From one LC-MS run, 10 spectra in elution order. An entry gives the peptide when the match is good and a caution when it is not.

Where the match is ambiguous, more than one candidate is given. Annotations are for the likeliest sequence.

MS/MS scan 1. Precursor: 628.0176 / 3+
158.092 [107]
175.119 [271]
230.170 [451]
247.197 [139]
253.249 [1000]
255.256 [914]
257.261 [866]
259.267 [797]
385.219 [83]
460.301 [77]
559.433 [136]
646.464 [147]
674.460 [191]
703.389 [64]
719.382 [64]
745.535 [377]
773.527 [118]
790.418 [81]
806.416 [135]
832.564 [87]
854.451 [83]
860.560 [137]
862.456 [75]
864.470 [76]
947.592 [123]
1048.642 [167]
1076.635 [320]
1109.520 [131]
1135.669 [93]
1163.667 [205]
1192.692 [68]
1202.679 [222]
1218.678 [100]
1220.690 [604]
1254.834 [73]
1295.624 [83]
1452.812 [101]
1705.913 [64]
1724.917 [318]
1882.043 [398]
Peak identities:
y1 +R: 175.12
y6: 719.38
y7 +S: 806.42
y10 +SSE: 1109.52
y12 +SV: 1295.62
b2 +[TMT6plex]-K[TMT6plex]S: 674.46
b3 +V: 773.53
b4 +S: 860.56
b5 +S: 947.59
b6 +E: 1076.64
b7 +S: 1163.67
b8 +G: 1220.69
y1-NH3: 158.09
y3-NH3: 385.22
b8-H2O: 1202.68
a1: 559.43
a2: 646.46
a3: 745.54
a4: 832.56
a6: 1048.64
a7: 1135.67
a8: 1192.69
parent: 1882.04
whole tag: 230.17
Putative peptide: [TMT6plex]-K[TMT6plex]SVSSESGP[Oxidation]FNLR - 70%

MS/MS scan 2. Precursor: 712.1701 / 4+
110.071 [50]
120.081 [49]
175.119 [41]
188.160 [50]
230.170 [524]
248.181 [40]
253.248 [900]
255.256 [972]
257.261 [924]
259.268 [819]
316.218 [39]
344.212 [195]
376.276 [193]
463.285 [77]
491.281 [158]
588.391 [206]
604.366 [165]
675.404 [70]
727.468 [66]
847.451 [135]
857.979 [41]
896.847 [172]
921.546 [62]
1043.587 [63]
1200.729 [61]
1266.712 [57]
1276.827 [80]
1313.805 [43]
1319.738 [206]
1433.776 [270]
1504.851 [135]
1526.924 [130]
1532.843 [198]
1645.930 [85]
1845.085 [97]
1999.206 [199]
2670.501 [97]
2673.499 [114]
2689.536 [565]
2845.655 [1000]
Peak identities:
y1 +K[TMT6plex]: 376.28
y3 +P[Oxidation]V: 588.39
y8: 1200.73
y9 +I: 1313.81
y11 +NV: 1526.92
y13 +K[TMT6plex]D: 1999.21
b1 +[TMT6plex]-N: 344.21
b2 +F: 491.28
b3 +L: 604.37
b4 +A: 675.40
b6 +GD: 847.45
b8 +K[TMT6plex]D: 1319.74
b9 +N: 1433.78
b10 +V: 1532.84
b11 +I: 1645.93
y4-NH3: 727.47
b12-H2O²⁺: 857.98
a1: 316.22
a2: 463.29
a10: 1504.85
parent: 2845.66
F immonium: 120.08
whole tag: 230.17
Putative peptide: [TMT6plex]-NFLAGDK[TMT6plex]DNVISQIQRP[Oxidation]VK[TMT6plex] - 75%

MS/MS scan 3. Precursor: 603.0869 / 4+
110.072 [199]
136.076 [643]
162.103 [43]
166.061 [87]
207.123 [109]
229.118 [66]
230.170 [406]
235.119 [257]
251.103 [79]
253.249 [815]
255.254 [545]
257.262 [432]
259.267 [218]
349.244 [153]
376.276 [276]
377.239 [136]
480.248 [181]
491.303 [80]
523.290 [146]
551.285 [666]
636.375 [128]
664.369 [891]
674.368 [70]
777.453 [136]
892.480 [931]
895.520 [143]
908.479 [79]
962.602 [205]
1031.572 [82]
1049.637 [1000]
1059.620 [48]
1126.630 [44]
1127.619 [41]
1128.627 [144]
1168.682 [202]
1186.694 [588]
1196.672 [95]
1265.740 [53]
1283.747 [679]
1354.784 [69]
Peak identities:
y1 +K[+229.1629]: 376.28
y2 +D: 491.30
y4 +NK[+229.1629]: 962.60
y5 +S: 1049.64
y6 +H: 1186.69
y7 +P: 1283.75
y8 +A: 1354.78
b1 +[+229.1629]-F: 377.24
b2 +C: 480.25
b3 +A: 551.29
b4 +L: 664.37
b5 +I: 777.45
b6 +D: 892.48
y6-H2O: 1168.68
y7-H2O: 1265.74
a1: 349.24
a3: 523.29
a4: 636.38
int(PH-CO): 207.12
int(ID): 229.12
int(PH): 235.12
int(SNK[+229.1629]D): 674.37
int(PHSNK[+229.1629]D): 908.48
H immonium: 110.07
Y immonium: 136.08
whole tag: 230.17
Putative peptide: [+229.1629]-FCALIDYAPHSNK[+229.1629]DK[+229.1629] - 90%

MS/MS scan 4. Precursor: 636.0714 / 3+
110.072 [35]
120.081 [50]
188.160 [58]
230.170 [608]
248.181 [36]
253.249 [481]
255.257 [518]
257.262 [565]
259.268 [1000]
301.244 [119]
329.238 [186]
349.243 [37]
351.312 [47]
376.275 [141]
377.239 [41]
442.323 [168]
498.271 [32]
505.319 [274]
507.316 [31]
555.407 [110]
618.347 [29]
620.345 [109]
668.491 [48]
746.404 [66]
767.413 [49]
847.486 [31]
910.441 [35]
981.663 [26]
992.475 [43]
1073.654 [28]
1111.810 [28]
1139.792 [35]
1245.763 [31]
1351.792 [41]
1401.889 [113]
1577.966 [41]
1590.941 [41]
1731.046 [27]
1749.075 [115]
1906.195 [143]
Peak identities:
y1 +K[TMT6plex]: 376.28
y2 +E: 505.32
y3 +N[Deamidated]: 620.35
y4 +F: 767.41
y7 +LNK[TMT6plex]: 1351.79
y9 +LI: 1577.97
b1 +[TMT6plex]-V: 329.24
b2 +L: 442.32
b3 +I: 555.41
b4 +L: 668.49
b6 +NK[TMT6plex]: 1139.79
b8 +FN[Deamidated]: 1401.89
a1: 301.24
parent: 1906.20
F immonium: 120.08
whole tag: 230.17
Putative peptide: [TMT6plex]-VLILNK[TMT6plex]FN[Deamidated]EK[TMT6plex] - 99%
Precursor error: +0.8 ppm
Species: Pisum sativum
Residues whose order the peaks leave open: N5-K6

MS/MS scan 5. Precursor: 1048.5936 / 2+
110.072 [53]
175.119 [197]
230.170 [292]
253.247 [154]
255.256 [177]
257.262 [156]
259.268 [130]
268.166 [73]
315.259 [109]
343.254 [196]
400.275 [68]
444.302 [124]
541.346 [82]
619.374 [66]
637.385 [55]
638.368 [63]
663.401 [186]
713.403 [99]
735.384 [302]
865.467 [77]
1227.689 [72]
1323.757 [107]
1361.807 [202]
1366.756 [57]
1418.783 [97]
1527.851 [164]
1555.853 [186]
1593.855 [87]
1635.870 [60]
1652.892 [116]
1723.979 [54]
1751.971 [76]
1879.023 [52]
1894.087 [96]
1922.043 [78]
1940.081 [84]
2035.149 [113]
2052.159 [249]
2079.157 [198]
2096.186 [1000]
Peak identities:
y1 +R: 175.12
y13: 1361.81
b1 +[TMT6plex]-L: 343.25
b2 +T: 444.30
b3 +P: 541.35
b5 +GD[Cation:Na]: 735.38
b12: 1418.78
b13 +H: 1555.85
b14 +P: 1652.89
b15 +V: 1751.97
b17 +AV: 1922.04
y16-NH3: 1635.87
a1: 315.26
a13: 1527.85
a15: 1723.98
a17: 1894.09
parent: 2096.19
int(PVA): 268.17
H immonium: 110.07
whole tag: 230.17
Putative peptide: [TMT6plex]-LTPGDVFVIPAGHPVAVR with a sodium ion in place of a proton (+21.982 Da) (unlocalised) - 90%

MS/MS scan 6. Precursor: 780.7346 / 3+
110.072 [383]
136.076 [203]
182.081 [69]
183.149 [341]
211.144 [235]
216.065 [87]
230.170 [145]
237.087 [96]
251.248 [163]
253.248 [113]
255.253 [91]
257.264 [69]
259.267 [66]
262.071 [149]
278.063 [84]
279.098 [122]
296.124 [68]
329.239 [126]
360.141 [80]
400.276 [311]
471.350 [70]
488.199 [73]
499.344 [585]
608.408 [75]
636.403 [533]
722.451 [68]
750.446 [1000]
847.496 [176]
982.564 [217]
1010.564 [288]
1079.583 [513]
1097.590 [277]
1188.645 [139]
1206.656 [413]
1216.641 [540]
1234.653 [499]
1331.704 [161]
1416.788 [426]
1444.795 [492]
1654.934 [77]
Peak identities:
y1 +Y: 182.08
y2 +N: 296.12
b1 +[+229.1629]-V: 329.24
b2 +A: 400.28
b3 +V: 499.34
b4 +H: 636.40
b5 +N: 750.45
b6 +P: 847.50
b7 +Y: 1010.56
b8 +S: 1097.59
b9 +H: 1234.65
b10 +P: 1331.70
b11 +L: 1444.80
b13 +PI: 1654.93
y2-NH3: 279.10
b8-H2O: 1079.58
b9-H2O: 1216.64
a3: 471.35
a4: 608.41
a5: 722.45
a7: 982.56
a9: 1206.66
a11: 1416.79
int(PL-CO): 183.15
int(PL): 211.14
int(C[+45.9877]Q): 278.06
int(PIC[+45.9877]): 360.14
int(PIC[+45.9877]Q): 488.20
H immonium: 110.07
Y immonium: 136.08
whole tag: 230.17
Putative peptide: [+229.1629]-VAVHNPYSHPLPIC[+45.9877]QINY - 90%
Species: Pisum sativum

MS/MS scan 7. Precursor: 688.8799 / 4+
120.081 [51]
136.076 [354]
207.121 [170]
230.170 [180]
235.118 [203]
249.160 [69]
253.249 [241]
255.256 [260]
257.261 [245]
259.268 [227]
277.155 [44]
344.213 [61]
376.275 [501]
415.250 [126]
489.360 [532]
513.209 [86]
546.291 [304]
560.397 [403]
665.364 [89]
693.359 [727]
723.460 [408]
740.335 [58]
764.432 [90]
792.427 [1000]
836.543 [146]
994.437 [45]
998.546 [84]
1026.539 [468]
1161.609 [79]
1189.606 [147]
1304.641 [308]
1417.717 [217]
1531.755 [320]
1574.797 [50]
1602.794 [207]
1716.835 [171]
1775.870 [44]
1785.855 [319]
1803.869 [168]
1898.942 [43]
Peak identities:
y1 +K[TMT6plex]: 376.28
y2 +L: 489.36
y3 +A: 560.40
y4 +Y: 723.46
y5 +I: 836.54
b1 +[TMT6plex]-N: 344.21
b2 +A: 415.25
b3 +M: 546.29
b4 +F: 693.36
b5 +V: 792.43
b7 +PH: 1026.54
b8 +Y: 1189.61
b10 +N[Deamidated]L: 1417.72
b11 +N: 1531.76
b12 +A: 1602.79
b13 +N: 1716.84
b14 +S: 1803.87
b14-H2O: 1785.86
b15-H2O: 1898.94
a4: 665.36
a5: 764.43
a7: 998.55
a8: 1161.61
a12: 1574.80
a14: 1775.87
int(PH): 235.12
int(IY-CO): 249.16
int(IY): 277.16
int(PHYN[Deamidated]): 513.21
int(PHYN[Deamidated]LN): 740.34
F immonium: 120.08
Y immonium: 136.08
whole tag: 230.17
Putative peptide: [TMT6plex]-NAMFVPHYN[Deamidated]LNANSIIYALK[TMT6plex] - 90%; else [TMT6plex]-NAMFVPHYNLN[Deamidated]ANSIIYALK[TMT6plex] - 5%
Positional isomers that this scan does not fully resolve.
Precursor error: +2.9 ppm
Residues whose order the peaks leave open: P6-H7, N9-L10

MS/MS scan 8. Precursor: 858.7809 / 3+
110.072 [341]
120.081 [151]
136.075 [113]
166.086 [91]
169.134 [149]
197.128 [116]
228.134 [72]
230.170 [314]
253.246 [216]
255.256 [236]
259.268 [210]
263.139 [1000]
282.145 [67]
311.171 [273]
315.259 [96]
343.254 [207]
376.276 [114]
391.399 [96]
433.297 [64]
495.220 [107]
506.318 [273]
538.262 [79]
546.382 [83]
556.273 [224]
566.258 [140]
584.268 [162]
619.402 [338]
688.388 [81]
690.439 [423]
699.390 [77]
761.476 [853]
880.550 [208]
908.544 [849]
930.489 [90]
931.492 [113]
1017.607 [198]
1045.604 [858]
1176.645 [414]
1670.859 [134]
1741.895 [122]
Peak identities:
y1 +F: 166.09
y2 +P: 263.14
b1 +[TMT6plex]-L: 343.25
b2 +Y: 506.32
b3 +I: 619.40
b4 +A: 690.44
b5 +A: 761.48
b6 +F: 908.54
b7 +H: 1045.60
b8 +M: 1176.65
b14-H2O: 1670.86
b15-H2O: 1741.90
a1: 315.26
a6: 880.55
a7: 1017.61
int(PV-CO): 169.13
int(PV): 197.13
int(NL): 228.13
int(PPS): 282.15
int(PVN): 311.17
H immonium: 110.07
F immonium: 120.08
Y immonium: 136.08
whole tag: 230.17
Putative peptide: [TMT6plex]-LYIAAFHMPPSSGSAPVNLEPF - 90%
Precursor error: +0.7 ppm
Species: Pisum sativum
Residues whose order the peaks leave open: P9-E20

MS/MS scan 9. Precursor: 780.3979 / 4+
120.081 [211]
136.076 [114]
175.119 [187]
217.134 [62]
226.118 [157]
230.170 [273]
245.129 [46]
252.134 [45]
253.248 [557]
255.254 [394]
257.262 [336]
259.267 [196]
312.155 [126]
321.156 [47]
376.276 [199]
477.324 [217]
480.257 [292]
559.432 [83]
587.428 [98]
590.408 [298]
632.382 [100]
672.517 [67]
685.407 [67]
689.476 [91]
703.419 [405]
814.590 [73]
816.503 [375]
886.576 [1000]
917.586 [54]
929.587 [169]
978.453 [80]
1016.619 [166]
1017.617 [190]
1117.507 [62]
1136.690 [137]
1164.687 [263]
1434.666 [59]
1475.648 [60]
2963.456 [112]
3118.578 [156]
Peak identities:
y1 +R: 175.12
y4 +AAY: 480.26
y13: 1434.67
b1 +[TMT6plex]-K[TMT6plex]: 587.43
b4 +IAD: 886.58
b5 +M: 1017.62
b6 +F: 1164.69
y2-NH3: 321.16
a1: 559.43
a2: 672.52
a6: 1136.69
parent: 3118.58
F immonium: 120.08
Y immonium: 136.08
whole tag: 230.17
Putative peptide: [TMT6plex]-K[TMT6plex]IADMFPFFEGTVFENGIDAAYR with a sodium ion in place of a proton (+21.982 Da) (unlocalised) - 40%

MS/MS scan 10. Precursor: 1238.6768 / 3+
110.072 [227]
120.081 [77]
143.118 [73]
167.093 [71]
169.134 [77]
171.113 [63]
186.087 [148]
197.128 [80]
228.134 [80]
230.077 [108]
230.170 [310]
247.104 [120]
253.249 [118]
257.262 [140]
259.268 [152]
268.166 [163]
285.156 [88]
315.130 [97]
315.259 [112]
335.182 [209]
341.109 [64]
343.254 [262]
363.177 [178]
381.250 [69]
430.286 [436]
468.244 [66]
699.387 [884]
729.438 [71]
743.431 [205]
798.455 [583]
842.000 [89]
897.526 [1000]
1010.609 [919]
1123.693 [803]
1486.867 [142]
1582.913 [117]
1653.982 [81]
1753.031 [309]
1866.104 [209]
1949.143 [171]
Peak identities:
y2 +NN: 247.10
b1 +[TMT6plex]-L: 343.25
b2 +S: 430.29
b5 +PGD: 699.39
b6 +V: 798.46
b7 +V: 897.53
b8 +I: 1010.61
b9 +I: 1123.69
b13²⁺: 743.43
b14 +P: 1582.91
b16 +VA: 1753.03
b17 +I: 1866.10
y2-NH3: 230.08
b18-H2O: 1949.14
a1: 315.26
int(VA-CO): 143.12
int(PV-CO): 169.13
int(VA): 171.11
int(NA): 186.09
int(PV): 197.13
int(NL): 228.13
int(PVA): 268.17
int(GIN): 285.16
int(NAE): 315.13
int(PAGH): 363.18
int(PVAI): 381.25
int(PGDVV): 468.24
H immonium: 110.07
F immonium: 120.08
whole tag: 230.17
Putative peptide: [TMT6plex]-LSPGDVVIIPAGHPVAITASSNLNLLGFGINAENN - 90%
Precursor error: +2.5 ppm
Species: Pisum sativum
Residues whose order the peaks leave open: P3-D5, P10-H13, V15-A16, T18-E33

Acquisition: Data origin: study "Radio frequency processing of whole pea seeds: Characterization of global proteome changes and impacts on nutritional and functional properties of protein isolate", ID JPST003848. Sample source (organism): Lathyrus oleraceus subsp. oleraceus. Protein isolate from pea seeds, TMT labelling, fractionation into 8 fractions per plex, LC-MS/MS on Q Exactive. Proteolytic enzyme: trypsin. Mass spectrometer: Q Exactive.